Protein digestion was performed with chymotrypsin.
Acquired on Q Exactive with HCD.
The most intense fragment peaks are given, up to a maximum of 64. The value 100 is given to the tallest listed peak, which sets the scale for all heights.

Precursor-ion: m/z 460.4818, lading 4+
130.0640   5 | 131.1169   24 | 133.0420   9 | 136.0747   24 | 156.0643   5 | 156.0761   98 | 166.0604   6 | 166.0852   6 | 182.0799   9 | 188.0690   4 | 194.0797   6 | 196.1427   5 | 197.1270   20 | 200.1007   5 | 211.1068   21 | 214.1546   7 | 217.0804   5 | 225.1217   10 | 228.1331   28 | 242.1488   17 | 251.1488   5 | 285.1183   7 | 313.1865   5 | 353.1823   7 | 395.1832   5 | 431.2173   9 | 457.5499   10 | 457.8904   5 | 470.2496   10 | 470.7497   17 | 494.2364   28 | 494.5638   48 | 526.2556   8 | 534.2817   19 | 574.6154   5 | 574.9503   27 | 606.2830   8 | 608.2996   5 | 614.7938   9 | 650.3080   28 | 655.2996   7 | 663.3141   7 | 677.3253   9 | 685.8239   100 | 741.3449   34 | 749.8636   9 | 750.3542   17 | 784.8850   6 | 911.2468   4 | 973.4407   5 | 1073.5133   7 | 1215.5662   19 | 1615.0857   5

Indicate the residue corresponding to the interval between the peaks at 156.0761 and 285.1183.
Gap of 129.0422 observed, consistent with residue mass 129.0426 for glutamate (E).

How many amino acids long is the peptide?
Length: 15 residues.

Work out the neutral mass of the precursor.
Computed: 1837.898 Da. Method: (m/z − 1.00728) × 4.

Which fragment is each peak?
133.0420 C(cam) immonium, 156.0761 y1, 200.1007 QA internal, 211.1068 b2-NH3, 214.1546 QL-CO internal, 228.1331 b2, 242.1488 QL internal, 285.1183 y2, 313.1865 LQA internal, 457.5499 y11^3, 470.2496 y7^2, 526.2556 y4, 606.2830 y9-NH3^2, 614.7938 y9^2, 650.3080 y10^2, 655.2996 y5, 677.3253 y11-NH3^2, 685.8239 y11^2, 741.3449 y12-NH3^2, 749.8636 y12^2

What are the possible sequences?
VQLQAAC(cam)EKREQLEH
Match confidence: 99%

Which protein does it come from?
Angiomotin (Amot, Q8VHG2), residues 590 to 604.

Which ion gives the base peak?
Ion y11^2 is the peak at m/z 685.8239: the last 11 residues (AACEKREQLEH), charge 2+.

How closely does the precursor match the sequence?
Theoretical m/z = 460.4849, thus error = -6.7 ppm.

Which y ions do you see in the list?
y1, y2, y4, y5, y7, y9, y10, y11 and y12.